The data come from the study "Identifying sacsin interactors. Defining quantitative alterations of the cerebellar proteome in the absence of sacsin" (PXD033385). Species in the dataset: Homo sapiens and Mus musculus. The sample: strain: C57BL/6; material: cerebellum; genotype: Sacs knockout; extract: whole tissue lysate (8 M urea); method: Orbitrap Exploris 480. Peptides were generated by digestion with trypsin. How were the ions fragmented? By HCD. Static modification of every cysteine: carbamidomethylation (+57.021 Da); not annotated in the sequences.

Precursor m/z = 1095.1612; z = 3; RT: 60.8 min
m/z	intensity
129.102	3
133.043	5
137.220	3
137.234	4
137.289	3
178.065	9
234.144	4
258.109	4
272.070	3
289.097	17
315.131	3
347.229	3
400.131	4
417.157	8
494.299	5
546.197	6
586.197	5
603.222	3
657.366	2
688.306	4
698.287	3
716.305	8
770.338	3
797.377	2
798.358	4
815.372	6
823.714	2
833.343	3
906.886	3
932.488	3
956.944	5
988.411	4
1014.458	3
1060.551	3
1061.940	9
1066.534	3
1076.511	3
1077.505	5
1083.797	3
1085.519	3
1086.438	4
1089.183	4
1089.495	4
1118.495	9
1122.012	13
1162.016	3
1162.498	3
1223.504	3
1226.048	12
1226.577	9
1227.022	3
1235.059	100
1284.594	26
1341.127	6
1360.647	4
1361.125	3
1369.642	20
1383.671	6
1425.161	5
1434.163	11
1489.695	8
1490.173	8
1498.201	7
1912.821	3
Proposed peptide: CQQEGLVPEGSADEERDHWQQFYFLSK
Confidence: almost certain
Close rivals: nothing close
Chemical formula: C144H207N39O48S; Calculated mass: 3282.4676 Da; Mass error: -1.8 ppm; Explained intensity: 76%; Bonds covered: 16 of 26; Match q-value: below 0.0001; From protein: F-box only protein 2 (Fbxo2, Q80UW2); Position in protein: 96-122; Observed mass: 3282.462 Da; Residues the ladder does not order: C1-Q2, P8-E9, G10-A12, E14-D17, H18-W19, Q21-F22, S26-K27
Matched peaks:
y20++	1235.06
y21++	1284.59
y23++	1369.64
b2	289.10
y18++	1122.01
y20-H2O++	1226.05
y24++	1434.16
b6	716.31
b3	417.16
y25-NH3++	1489.70
y25++	1498.20
y22++	1341.13
b7	815.37
b4	546.20
y10	1383.67
y24-H2O++	1425.16
y14++	956.94
y4	494.30
b5-NH3	586.20
a1	133.04
int QE	258.11
y23-H2O++	1360.65
a6	688.31
y2	234.14
prec-NH3+++	1089.50
b3-NH3	400.13
b7-NH3	798.36
int QEG	315.13
y15++	1014.46
b5	603.22
y23-NH3++	1361.13
y8	1060.55
y1-H2O	129.10
y7	932.49
b6-H2O	698.29
b2-NH3	272.07
y3	347.23
b7-H2O	797.38
y5	657.37